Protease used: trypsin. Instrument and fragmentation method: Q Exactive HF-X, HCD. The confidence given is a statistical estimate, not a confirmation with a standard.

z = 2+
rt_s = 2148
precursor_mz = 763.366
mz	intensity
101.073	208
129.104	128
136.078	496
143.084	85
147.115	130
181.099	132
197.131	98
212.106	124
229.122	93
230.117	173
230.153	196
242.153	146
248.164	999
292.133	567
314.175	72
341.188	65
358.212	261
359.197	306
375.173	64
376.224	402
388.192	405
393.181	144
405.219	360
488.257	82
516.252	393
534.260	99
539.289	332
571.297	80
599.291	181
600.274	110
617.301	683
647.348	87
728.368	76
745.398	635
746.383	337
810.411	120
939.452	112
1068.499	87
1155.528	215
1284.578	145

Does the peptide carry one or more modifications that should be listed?
No modification to report.

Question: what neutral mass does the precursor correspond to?
1524.717 Da = 2 × (m/z − 1.00728).

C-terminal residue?
Lysine (K).

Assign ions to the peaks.
y1 +K (147.115), y2 +T (248.164), y5 +DNG (534.260), y6 +L (647.348), y7 +Y (810.411), y8 +E (939.452), y9 +E (1068.499), y10 +S (1155.528), y11 +E (1284.578), b2 +AA (143.084), b3 +V (242.153), y1-H2O (129.104), y2-H2O (230.153), y5-H2O (516.252), imm Y (136.078)

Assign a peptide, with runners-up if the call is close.
AAVESEEYLDNGTK
Confidence: 99%
Not ruled out: n/a